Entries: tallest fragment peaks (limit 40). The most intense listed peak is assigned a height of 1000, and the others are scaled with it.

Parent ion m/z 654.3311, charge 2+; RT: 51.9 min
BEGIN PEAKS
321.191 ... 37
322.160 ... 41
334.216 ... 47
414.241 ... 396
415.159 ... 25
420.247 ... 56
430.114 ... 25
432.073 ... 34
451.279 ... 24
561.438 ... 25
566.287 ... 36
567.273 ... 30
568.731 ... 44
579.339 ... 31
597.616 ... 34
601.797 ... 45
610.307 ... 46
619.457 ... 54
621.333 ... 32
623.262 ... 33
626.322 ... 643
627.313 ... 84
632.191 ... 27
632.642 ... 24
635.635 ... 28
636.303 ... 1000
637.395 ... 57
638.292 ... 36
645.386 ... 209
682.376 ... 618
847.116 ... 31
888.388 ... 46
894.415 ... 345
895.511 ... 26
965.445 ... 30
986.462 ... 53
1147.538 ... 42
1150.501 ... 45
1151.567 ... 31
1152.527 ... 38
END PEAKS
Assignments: y6 626.322; y4 414.241; b5 894.415; b1 420.247; y8 888.388; b6 965.445
Putative peptide: [+304.2071]-DFDPDAPAR [high]
Error: -0.1 ppm
Explained intensity: 34%
Bonds covered: 4 of 8
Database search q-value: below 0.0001
From protein: DUF1684 domain-containing protein (KY5_1626c, A0A291Q5C2)
Protein positions: 131-139
Species: Streptomyces formicae

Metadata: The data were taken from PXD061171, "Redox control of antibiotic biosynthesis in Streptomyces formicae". Source organism: Streptomyces formicae. The proteins underwent trypsin digestion. Fragmentation by CID; spectra measured on Orbitrap Eclipse.